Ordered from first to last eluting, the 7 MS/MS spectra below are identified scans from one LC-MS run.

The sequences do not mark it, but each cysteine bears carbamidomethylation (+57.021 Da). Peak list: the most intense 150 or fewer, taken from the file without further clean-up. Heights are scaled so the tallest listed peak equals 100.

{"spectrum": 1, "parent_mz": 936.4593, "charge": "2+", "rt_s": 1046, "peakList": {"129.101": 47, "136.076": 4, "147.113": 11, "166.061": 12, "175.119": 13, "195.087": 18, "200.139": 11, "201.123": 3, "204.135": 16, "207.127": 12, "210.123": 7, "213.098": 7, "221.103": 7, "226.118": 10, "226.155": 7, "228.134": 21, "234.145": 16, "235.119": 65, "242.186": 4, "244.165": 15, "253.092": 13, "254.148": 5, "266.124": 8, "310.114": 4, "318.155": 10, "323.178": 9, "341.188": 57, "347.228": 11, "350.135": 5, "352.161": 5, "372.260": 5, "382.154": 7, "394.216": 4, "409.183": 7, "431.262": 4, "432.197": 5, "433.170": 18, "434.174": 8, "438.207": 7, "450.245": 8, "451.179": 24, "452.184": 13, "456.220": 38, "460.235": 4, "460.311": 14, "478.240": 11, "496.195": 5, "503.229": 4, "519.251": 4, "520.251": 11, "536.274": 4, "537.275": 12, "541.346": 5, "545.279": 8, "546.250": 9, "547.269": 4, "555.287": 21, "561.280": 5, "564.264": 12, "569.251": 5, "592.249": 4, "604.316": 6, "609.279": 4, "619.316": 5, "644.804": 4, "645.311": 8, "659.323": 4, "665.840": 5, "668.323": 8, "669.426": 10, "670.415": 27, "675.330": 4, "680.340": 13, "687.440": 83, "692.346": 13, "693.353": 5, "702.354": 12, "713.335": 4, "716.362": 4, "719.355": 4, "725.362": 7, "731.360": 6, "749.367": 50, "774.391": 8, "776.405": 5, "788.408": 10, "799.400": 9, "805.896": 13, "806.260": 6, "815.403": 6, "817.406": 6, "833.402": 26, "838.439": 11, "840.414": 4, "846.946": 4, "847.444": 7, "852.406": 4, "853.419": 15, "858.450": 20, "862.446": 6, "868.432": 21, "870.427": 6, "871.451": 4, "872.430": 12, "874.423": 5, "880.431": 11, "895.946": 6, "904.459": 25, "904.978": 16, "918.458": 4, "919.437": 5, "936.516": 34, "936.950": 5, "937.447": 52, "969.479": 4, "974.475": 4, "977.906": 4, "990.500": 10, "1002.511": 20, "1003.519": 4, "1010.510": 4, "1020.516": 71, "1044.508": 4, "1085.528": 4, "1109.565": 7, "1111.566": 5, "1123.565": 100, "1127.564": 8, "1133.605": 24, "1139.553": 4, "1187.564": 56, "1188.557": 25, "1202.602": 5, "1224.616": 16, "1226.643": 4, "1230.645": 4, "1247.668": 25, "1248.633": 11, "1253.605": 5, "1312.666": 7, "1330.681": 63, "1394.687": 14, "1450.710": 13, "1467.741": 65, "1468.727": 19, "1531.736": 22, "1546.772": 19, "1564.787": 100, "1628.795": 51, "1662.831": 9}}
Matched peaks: 147.11 y1, 204.14 y2, 456.22 y4, 555.29 y5, 692.35 y6, 749.37 y7, 862.45 y8, 1020.52 y10, 1133.61 y11, 1247.67 y12, 1394.69 y13, 1628.80 y15, 341.19 b3, 478.24 b4, 852.41 b7, 1123.57 b10, 659.32 b12^2, 1531.74 b14, 129.10 y1-H2O, 438.21 y4-H2O, 537.28 y5-H2O, 675.33 y6-NH3, 731.36 y7-H2O, 1002.51 y10-H2O, 1330.68 y13-CH4SO, 1467.74 y14-CH4SO, 1564.79 y15-CH4SO, 805.90 y15-H2O^2, 870.43 y16-NH3^2, 226.12 b2-H2O, 460.24 b4-H2O, 561.28 b5-CH4SO, 788.41 b7-CH4SO, 450.25 a4, 904.46 p-CH4SO^2, 310.11 int(DHG), 352.16 int(HVD), 382.15 int(PHM[Oxidation]), 409.18 int(GHVD), 496.20 int(PHM[Oxidation]N), 609.28 int(PHM[Oxidation]NI), 693.35 y6 13C, 1003.52 y10-H2O 13C
Ranked matches:
- DKPHM[Oxidation]NIGTIGHVDHGK: firm, 99%
Formula: C79H126N26O25S; Theoretical neutral mass: 1870.9108 Da; Cleavages seen: 14 of 16; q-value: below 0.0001; Source protein: Elongation factor Tu (G4V780); Order not shown by the fragments: D1-K2, G8-T9

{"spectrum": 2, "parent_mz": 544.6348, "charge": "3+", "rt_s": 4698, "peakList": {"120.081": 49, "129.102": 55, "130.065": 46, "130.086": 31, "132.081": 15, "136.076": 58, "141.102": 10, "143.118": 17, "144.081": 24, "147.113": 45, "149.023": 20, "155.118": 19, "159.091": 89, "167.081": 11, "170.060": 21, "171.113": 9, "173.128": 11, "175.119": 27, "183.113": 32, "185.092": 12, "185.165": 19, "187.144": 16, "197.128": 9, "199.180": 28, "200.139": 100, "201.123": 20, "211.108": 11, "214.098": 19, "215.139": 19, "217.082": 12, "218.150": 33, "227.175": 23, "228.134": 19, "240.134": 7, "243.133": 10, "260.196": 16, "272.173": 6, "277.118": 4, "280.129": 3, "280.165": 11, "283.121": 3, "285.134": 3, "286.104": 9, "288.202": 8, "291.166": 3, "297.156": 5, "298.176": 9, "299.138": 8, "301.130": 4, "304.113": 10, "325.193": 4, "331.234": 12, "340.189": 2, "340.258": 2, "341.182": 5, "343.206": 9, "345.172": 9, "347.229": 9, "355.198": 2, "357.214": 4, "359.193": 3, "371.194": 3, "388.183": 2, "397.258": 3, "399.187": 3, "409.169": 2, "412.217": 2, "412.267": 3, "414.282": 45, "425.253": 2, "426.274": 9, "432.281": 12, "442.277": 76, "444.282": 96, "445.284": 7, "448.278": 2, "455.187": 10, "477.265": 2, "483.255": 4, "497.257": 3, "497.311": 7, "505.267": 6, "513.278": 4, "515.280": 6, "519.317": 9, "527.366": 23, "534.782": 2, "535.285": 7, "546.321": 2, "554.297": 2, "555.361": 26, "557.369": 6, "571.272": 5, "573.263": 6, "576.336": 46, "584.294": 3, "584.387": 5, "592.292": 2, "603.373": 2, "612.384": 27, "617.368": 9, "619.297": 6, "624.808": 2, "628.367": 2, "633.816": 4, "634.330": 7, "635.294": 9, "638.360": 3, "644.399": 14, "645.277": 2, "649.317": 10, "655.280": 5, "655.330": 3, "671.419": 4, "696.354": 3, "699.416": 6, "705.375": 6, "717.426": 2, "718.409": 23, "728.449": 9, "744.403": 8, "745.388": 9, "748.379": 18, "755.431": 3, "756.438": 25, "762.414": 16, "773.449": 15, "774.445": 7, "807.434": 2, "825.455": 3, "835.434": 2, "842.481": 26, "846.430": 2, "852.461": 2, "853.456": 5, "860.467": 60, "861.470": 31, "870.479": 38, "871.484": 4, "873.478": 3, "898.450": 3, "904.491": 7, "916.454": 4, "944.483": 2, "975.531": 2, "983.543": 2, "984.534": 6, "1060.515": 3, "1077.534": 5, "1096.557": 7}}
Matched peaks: 147.11 y1, 218.15 y2, 331.23 y3, 432.28 y4, 519.32 y5, 576.34 y6, 762.41 y7, 1077.53 y11, 343.21 b3, 442.28 b4, 555.36 b5, 612.38 b6, 699.42 b7, 756.44 b8, 870.48 b9, 129.10 y1-H2O, 130.09 y1-NH3, 200.14 y2-H2O, 201.12 y2-NH3, 744.40 y7-H2O, 745.39 y7-NH3, 916.45 y9-NH3, 1060.52 y11-NH3, 120.08 b2-NH3^2, 425.25 b4-NH3, 852.46 b9-H2O, 853.46 b9-NH3, 1096.56 b11-NH3, 592.29 b12-NH3^2, 414.28 a4, 527.37 a5, 584.39 a6, 671.42 a7, 842.48 a9, 357.21 int(SVIG), 359.19 int(GSTI), 159.09 Imm-W, 871.48 b9 13C
Ranked matches:
- RVSVIGSGNWGSTIAK: firm, 99%
Formula: C71H118N22O22; Theoretical neutral mass: 1630.8791 Da; Cleavages seen: 13 of 15; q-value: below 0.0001; Order not shown by the fragments: R1-S3
Further peaks fit a co-eluting peptide: NLSESLPSLK (2+, m/z 544.30): 228.13 b2, 260.20 y2, 347.23 y3, 444.28 y4, 557.37 y5, 644.40 y6, 860.47 y8

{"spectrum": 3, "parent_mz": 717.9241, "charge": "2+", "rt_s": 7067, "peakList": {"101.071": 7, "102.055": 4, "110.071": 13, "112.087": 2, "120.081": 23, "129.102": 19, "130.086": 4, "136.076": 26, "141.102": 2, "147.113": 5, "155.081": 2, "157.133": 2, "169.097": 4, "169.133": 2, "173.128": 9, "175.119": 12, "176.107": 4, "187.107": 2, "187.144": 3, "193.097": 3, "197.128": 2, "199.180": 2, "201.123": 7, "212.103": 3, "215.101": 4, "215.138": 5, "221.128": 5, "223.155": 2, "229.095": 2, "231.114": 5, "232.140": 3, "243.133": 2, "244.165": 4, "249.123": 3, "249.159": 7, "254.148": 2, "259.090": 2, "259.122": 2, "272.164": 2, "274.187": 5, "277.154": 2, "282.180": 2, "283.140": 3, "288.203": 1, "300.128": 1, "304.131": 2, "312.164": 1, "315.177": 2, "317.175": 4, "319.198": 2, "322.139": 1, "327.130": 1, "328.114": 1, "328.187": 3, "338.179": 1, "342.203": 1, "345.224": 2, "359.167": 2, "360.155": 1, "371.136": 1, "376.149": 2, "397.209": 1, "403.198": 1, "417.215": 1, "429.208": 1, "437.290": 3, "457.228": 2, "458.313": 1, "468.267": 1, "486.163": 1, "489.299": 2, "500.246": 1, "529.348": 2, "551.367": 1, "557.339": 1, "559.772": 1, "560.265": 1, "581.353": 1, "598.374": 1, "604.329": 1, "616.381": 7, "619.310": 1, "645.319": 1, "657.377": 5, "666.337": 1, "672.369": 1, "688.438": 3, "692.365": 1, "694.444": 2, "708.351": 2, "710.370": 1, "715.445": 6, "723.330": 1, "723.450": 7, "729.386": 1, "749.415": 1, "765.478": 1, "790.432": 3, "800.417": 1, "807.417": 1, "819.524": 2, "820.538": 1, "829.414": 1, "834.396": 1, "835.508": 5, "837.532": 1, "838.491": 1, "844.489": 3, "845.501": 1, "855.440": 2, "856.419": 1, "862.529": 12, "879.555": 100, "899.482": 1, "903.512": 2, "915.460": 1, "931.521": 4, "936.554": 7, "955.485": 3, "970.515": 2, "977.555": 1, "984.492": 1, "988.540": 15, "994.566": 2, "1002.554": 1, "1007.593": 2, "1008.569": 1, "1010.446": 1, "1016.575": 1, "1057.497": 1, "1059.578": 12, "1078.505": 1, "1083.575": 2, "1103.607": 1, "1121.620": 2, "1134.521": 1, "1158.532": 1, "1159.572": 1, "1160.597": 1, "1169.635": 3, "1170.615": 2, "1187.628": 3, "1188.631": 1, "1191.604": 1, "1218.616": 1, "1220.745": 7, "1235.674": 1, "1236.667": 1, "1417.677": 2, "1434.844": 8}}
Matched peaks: 175.12 y1, 232.14 y2, 598.37 y5, 879.56 y8, 994.57 y9, 1220.75 y11, 215.10 b2, 328.19 b3, 312.16 y3-NH3, 468.27 y4-NH3, 581.35 y5-NH3, 694.44 y6-NH3, 765.48 y7-NH3, 862.53 y8-NH3, 977.56 y9-NH3, 187.11 a2, 1434.84 p, 282.18 int(PAL), 342.20 int(DIL), 397.21 int(LDPA), 457.23 int(DILD), 551.37 int(PALLR), 112.09 Imm-R-NH3
Ranked matches:
- VDILDPALLRPGR: firm, 99%
Formula: C64H111N19O18; Theoretical neutral mass: 1433.8354 Da; Cleavages seen: 7 of 12; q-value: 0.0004; Source protein: Afg3-like protein 2 (M41 family) (A0A3Q0KS05); Order not shown by the fragments: V1-D2, P6-L8, L9-P11

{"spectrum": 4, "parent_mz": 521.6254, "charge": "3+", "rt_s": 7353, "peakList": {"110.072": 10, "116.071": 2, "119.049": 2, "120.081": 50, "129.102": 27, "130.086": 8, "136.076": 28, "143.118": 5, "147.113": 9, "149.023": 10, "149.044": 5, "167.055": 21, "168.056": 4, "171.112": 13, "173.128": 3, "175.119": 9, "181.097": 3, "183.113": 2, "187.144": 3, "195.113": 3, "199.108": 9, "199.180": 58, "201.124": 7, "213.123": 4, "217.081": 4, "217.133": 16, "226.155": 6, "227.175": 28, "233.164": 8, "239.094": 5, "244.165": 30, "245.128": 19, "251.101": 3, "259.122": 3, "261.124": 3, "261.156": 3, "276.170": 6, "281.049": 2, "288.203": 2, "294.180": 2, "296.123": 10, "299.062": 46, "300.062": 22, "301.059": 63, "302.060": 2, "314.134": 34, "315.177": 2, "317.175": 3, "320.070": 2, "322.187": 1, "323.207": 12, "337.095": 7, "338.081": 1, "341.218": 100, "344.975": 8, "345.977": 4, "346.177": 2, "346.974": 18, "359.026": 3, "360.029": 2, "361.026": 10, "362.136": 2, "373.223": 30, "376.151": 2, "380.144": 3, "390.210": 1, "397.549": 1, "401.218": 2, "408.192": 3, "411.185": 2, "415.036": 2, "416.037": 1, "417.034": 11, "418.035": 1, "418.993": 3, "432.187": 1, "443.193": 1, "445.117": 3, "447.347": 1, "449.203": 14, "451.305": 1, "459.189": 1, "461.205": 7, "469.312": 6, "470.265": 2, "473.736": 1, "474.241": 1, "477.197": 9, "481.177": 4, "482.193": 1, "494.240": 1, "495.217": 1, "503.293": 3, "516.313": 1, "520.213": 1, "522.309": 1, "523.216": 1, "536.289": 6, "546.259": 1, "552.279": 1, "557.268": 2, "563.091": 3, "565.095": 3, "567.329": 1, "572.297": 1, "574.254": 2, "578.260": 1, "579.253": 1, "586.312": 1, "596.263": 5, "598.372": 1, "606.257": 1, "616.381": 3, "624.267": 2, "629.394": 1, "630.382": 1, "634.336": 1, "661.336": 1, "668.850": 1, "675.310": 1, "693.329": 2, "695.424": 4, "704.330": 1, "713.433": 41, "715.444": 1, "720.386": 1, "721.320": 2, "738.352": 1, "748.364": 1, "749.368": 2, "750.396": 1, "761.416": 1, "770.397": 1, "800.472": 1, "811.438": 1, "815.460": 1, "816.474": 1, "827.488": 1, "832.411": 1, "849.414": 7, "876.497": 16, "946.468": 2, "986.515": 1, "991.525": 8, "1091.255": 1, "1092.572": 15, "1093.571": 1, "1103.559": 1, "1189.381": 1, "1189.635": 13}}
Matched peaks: 147.11 y1, 244.17 y2, 341.22 y3, 171.11 y3^2, 469.31 y4, 616.38 y5, 713.43 y6, 876.50 y7, 991.53 y8, 1092.57 y9, 668.85 y11^2, 227.18 b2, 129.10 y1-H2O, 130.09 y1-NH3, 226.16 y2-H2O, 323.21 y3-H2O, 451.31 y4-H2O, 586.31 y10-H2O^2, 199.18 a2, 181.10 int(PT-H2O), 195.11 int(PP), 199.11 int(PT), 217.08 int(TD), 217.13 int(FP-CO), 245.13 int(FP), 261.12 int(YP), 276.17 int(FK), 296.12 int(PTD-H2O), 314.13 int(PTD), 346.18 int(FPT), 362.14 int(TDY-H2O), 373.22 int(PFK), 376.15 int(DYP), 380.14 int(TDY), 408.19 int(YPF), 461.21 int(FPTD), 477.20 int(PTDY), 523.22 int(DYPF), 536.29 int(YPFK), 567.33 int(PFKPP), 574.25 int(PTDYP), 721.32 int(PTDYPF), 120.08 Imm-F, 136.08 Imm-Y, 1093.57 y9 13C
Ranked matches:
- ILFPTDYPFKPPK: firm, 99%
Formula: C79H115N15O18; Theoretical neutral mass: 1561.8545 Da; Cleavages seen: 10 of 12; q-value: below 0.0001; Order not shown by the fragments: F3-P4

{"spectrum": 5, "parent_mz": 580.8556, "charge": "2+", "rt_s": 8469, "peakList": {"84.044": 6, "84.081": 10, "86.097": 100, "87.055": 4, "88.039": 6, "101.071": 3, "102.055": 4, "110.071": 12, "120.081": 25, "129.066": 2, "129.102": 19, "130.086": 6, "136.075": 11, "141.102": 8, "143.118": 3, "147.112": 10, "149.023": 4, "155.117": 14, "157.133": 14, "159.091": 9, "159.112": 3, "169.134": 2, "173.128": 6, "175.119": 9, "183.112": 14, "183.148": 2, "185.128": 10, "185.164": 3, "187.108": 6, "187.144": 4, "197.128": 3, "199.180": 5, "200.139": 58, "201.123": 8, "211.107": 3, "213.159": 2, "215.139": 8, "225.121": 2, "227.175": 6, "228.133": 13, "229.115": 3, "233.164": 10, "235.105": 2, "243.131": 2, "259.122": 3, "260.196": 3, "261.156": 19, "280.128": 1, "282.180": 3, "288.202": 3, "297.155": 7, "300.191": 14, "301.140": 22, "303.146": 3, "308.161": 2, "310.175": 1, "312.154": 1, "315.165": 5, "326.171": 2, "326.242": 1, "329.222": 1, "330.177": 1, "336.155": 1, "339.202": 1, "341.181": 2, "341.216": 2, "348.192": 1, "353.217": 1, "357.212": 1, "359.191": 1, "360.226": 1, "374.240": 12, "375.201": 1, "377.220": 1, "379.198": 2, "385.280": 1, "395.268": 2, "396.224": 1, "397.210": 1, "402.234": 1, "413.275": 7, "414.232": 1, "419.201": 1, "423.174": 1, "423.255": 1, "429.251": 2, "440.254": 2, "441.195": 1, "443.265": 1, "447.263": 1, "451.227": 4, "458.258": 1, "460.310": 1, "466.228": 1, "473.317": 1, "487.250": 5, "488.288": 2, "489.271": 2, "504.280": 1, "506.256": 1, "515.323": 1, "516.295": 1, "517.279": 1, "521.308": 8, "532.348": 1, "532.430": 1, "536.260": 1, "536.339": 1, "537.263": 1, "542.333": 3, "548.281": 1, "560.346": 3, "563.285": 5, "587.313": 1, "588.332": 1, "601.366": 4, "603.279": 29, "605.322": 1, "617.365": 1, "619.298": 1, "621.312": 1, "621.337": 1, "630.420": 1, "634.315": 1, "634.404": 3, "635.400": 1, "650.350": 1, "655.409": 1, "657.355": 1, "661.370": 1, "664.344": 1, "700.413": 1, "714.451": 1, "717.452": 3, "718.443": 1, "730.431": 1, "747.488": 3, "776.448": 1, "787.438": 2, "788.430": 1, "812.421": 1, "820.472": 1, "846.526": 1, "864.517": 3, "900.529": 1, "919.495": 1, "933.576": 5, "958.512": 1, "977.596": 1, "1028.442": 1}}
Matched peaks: 147.11 y1, 261.16 y2, 374.24 y3, 521.31 y4, 747.49 y6, 933.58 y8, 228.13 b2, 315.17 b3, 414.23 b4, 129.10 y1-H2O, 130.09 y1-NH3, 357.21 y3-NH3, 504.28 y4-NH3, 617.37 y5-NH3, 515.32 y9-NH3^2, 211.11 b2-NH3, 297.16 b3-H2O, 396.22 b4-H2O, 397.21 b4-NH3, 87.06 a1, 200.14 a2, 159.11 int(SV-CO), 173.13 int(IS-CO), 183.11 int(IS-H2O), 185.16 int(VI-CO), 187.11 int(SV), 199.18 int(IL-CO), 201.12 int(IS), 213.16 int(VI), 227.18 int(IL), 282.18 int(ISV-H2O), 300.19 int(ISV), 326.24 int(VIL), 375.20 int(FLN), 413.28 int(ISVI), 488.29 int(LFLN), 84.08 Imm-K-NH3, 86.10 Imm-L/I, 120.08 Imm-F
Ranked matches:
- NISVILFLNK: firm, 99%
Formula: C55H93N13O14; Theoretical neutral mass: 1159.6965 Da; Cleavages seen: 7 of 9; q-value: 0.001; Order not shown by the fragments: N1-I2

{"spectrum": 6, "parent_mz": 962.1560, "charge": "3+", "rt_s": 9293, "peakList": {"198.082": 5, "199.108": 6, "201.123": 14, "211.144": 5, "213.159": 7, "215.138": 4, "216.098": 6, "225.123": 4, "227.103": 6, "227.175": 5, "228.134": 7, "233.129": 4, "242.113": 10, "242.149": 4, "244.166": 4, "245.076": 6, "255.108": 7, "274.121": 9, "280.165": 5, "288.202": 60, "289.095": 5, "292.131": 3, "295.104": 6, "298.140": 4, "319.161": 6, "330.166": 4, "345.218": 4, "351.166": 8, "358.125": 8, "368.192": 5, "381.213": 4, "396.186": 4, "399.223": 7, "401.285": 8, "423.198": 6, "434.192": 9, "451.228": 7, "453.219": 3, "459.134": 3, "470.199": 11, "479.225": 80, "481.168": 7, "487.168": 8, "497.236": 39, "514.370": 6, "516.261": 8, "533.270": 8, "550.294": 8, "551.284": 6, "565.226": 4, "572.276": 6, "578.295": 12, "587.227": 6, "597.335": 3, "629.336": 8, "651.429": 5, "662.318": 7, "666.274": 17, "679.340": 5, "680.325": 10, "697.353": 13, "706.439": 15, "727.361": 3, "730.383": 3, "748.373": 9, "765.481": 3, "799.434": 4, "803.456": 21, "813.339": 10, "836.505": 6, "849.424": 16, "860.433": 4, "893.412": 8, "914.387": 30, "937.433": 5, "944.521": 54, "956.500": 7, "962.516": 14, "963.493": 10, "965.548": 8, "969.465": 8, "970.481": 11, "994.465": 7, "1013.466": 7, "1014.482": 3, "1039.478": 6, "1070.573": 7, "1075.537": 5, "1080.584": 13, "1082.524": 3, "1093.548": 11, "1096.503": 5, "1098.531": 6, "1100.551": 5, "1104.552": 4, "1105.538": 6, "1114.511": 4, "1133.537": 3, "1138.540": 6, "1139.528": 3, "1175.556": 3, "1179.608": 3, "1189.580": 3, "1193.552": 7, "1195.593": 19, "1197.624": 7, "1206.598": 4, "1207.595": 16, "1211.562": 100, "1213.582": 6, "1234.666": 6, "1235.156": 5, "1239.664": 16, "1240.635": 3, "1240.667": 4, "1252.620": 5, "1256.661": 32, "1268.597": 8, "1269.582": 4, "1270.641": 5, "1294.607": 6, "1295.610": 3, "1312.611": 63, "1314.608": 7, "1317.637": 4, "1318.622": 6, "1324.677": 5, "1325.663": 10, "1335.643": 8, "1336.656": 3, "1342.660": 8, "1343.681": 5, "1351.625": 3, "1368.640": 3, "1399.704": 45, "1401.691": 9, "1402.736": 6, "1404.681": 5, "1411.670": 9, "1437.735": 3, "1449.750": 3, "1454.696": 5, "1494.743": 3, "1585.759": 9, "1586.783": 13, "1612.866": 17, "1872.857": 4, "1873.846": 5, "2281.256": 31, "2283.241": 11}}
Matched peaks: 288.20 y2, 401.29 y3, 514.37 y4, 651.43 y5, 765.48 y6, 836.51 y7, 965.55 y8, 1080.58 y9, 1195.59 y10, 1342.66 y11, 1399.70 y12, 1585.76 y13, 1873.85 y15, 937.43 y15^2, 799.43 b8, 1324.68 y11-H2O, 1325.66 y11-NH3, 211.14 b2-NH3
Ranked matches:
- VKDTGANLVICQWGFDDEANHLLLR: firm, 99%
Formula: C127H198N36O39S; Theoretical neutral mass: 2883.4338 Da; Cleavages seen: 14 of 24; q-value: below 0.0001; Source protein: T-complex protein 1 subunit epsilon (G4VF75); Order not shown by the fragments: V1-L8, V9-I10, C11-Q12, L24-R25
Further peaks fit a co-eluting peptide: QIGNTVTPTVTFTMDGDK (2+, m/z 962.97): 242.15 b2, 319.16 y3, 565.23 y5, 666.27 y6, 813.34 y7, 914.39 y8, 1211.56 y11, 1312.61 y12, 1411.67 y13

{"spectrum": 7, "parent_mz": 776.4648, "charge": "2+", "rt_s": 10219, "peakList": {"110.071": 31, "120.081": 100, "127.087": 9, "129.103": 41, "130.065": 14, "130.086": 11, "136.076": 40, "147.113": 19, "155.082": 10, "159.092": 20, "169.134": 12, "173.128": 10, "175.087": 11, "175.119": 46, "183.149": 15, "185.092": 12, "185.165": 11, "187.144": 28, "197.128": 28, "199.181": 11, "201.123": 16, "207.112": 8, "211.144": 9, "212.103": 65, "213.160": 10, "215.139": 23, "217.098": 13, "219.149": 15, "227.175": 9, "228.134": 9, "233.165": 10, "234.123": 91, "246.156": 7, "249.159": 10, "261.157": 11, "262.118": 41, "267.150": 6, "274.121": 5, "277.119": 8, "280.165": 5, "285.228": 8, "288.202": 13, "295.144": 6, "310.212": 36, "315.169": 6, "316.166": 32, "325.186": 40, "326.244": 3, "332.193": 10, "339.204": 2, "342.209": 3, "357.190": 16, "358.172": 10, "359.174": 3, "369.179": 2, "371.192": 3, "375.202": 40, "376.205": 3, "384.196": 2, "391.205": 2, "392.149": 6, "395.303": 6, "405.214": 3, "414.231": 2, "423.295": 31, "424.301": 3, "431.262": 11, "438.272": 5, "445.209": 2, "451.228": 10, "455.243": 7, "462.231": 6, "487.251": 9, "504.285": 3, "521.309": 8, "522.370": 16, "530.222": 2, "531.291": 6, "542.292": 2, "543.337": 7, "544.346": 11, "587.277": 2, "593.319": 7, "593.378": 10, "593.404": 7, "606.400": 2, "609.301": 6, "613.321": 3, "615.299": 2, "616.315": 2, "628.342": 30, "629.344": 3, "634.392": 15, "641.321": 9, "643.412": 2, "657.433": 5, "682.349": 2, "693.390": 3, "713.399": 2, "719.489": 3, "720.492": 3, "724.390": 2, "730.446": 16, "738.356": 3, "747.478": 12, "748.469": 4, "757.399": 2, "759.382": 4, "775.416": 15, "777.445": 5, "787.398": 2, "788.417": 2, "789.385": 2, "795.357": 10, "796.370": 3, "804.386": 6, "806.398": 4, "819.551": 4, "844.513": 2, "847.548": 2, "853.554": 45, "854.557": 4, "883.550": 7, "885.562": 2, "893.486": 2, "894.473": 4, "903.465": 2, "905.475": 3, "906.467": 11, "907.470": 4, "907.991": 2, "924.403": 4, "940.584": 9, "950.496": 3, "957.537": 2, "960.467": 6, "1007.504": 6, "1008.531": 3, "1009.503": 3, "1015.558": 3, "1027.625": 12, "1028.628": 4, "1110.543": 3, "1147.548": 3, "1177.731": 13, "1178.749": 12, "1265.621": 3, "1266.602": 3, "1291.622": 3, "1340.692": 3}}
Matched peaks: 147.11 y1, 261.16 y2, 332.19 y3, 431.26 y4, 544.35 y5, 657.43 y6, 853.55 y8, 1177.73 y11, 262.12 b2, 375.20 b3, 129.10 y1-H2O, 130.09 y1-NH3, 315.17 y3-NH3, 414.23 y4-NH3, 357.19 b3-H2O, 358.17 b3-NH3, 682.35 b6-NH3, 234.12 a2, 310.21 int(IPV), 325.19 int(LPN), 326.24 int(VIL), 423.30 int(IPVI), 438.27 int(LPNI), 521.31 int(PNIPV), 522.37 int(PVILV), 593.40 int(PVILVA), 634.39 int(PNIPVI), 120.08 Imm-F, 359.17 b3-NH3 13C, 376.21 b3 13C, 424.30 int(IPVI) 13C, 854.56 y8 13C
Ranked matches:
- NFLPNIPVILVANK: firm, 99%
Formula: C74H122N18O18; Theoretical neutral mass: 1550.9184 Da; Cleavages seen: 9 of 13; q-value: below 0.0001; Source protein: Putative rho GTPase (G4VAJ6); Order not shown by the fragments: N1-F2, P4-I6, P7-V8

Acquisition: The sample was taken from Schistosoma mansoni. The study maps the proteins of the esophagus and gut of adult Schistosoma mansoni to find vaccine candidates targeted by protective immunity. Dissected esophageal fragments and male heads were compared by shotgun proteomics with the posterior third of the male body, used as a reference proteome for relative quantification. The sample: material: male head; time: adult, 45 days after mouse infection; sex: male. Cleavage enzyme: trypsin.